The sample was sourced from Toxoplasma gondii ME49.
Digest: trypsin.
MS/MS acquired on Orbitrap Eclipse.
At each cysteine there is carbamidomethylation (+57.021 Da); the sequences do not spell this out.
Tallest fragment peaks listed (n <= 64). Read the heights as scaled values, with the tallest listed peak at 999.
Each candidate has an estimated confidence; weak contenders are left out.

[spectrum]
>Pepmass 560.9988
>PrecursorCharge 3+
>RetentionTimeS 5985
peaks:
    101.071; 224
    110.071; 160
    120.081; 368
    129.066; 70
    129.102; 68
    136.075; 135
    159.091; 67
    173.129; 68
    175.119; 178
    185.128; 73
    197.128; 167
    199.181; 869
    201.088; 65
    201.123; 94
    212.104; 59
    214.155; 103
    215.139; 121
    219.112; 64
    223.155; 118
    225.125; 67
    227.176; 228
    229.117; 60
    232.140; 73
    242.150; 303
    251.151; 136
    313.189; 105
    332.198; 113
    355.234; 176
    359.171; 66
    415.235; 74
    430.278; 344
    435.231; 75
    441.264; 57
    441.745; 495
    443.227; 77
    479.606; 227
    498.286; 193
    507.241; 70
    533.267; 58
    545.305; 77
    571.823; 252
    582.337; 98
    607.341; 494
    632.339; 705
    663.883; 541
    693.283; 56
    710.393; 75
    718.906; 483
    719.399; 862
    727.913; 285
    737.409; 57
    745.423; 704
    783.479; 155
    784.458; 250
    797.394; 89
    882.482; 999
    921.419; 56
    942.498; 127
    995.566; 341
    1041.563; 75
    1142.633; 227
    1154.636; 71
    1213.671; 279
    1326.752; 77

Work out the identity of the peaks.
imm(Q) 101.07; imm(H) 110.07; imm(F) 120.08; int. IS-28 173.13; y1 175.12; int. LA 185.13; a2 199.18; int. IS 201.12; int. LQ-28 214.16; int. AF 219.11; int. LH-28 223.16; b2 227.18; int. LQ 242.15; int. LH 251.15; int. QLA 313.19; int. LAF 332.20; b3 355.23; y4 430.28; y8^2+ 441.75; y9^2+ 498.29; y5 545.31; y10^2+ 571.82; y11^2+ 607.34; y6 632.34; y12^2+ 663.88; y13-18^2+ 718.91; y13-17^2+ 719.40; y13^2+ 727.91; y7 745.42; y14^2+ 784.46; y8 882.48; y9 995.57; y10 1142.63; y11 1213.67; y12 1326.75

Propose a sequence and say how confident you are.
LLQLAFLHISDALAR, near certain, 99%

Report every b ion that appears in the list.
b2 and b3.